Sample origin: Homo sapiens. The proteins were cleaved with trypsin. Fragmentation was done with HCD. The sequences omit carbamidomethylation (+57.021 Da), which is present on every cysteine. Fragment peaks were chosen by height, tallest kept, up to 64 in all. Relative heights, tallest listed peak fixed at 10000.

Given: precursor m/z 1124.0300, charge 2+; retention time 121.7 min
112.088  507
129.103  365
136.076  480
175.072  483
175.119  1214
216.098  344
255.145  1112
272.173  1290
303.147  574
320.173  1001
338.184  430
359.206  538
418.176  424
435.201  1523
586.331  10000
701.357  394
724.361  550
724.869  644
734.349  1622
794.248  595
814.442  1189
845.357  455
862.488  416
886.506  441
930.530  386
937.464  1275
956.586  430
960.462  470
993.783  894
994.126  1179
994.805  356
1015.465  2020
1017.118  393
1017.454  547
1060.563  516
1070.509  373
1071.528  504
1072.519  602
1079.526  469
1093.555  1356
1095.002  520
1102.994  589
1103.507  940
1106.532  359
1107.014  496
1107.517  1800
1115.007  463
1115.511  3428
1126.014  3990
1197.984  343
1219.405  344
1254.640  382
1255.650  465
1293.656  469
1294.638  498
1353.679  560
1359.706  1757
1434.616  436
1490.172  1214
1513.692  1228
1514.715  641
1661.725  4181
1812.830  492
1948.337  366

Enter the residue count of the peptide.
19 residues long.

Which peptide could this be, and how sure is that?
1. YRDVAECGPQQELDLNSPR (99%)

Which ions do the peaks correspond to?
immonium R-NH3 (112.09); immonium Y (136.08); y1 (175.12); y2-NH3 (255.15); y2 (272.17); b2-NH3 (303.15); b2 (320.17); y3 (359.21); b3-NH3 (418.18); b3 (435.20); y5 (586.33); y6 (701.36); b6 (734.35); y7 (814.44); parent-H2O++ (1115.01); parent-NH3++ (1115.51); y12 (1353.68); y13 (1513.69); b14 (1661.73); y16 (1812.83)

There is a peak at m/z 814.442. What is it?
The peak at m/z 814.442 comes from y7, that is, the last 7 residues (LDLNSPR), charge 1+.

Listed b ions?
b2, b3, b6 and b14.

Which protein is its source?
Mini-chromosome maintenance complex-binding protein (MCMBP, Q9BTE3), residues 102 to 120.

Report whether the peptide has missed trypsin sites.
1, after R2.